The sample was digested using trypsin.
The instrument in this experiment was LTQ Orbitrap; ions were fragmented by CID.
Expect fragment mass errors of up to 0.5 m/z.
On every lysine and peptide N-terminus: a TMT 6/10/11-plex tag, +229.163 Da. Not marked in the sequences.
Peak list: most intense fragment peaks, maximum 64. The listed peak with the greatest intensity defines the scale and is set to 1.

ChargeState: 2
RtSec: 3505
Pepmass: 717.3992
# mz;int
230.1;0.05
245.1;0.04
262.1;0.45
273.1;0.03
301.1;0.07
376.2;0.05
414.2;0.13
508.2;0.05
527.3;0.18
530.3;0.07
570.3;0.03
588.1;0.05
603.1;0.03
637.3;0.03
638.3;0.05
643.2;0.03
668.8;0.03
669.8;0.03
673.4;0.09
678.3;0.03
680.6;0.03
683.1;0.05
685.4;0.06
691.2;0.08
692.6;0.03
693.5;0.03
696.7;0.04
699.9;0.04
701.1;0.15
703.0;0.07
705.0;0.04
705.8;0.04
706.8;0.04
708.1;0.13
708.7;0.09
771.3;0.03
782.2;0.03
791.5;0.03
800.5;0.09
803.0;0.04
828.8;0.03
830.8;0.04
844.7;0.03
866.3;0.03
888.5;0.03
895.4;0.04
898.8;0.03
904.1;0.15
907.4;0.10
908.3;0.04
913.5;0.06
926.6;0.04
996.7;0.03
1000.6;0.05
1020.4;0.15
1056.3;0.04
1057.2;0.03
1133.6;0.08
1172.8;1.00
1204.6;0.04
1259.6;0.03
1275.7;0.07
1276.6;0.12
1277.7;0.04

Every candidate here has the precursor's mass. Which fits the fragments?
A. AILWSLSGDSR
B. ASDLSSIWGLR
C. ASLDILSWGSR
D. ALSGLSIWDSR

Chosen: A (AILWSLSGDSR). Matching the b and y ions to the spectrum gives 13 for A, 4 for B, 6 for C and 8 for D.

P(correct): 99%
Fragment matches: 245.1 is y2-NH3; 262.1 is y2; 273.1 is a1; 301.1 is b1; 414.2 is b2; 527.3 is b3; 685.4 is a4; 708.1 is p-H2O(2+); 800.5 is b5; 907.4 is y8; 908.3 is y8 13C; 913.5 is b6; 1000.6 is b7; 1020.4 is y9; 1133.6 is y10; 1172.8 is b9; 1259.6 is b10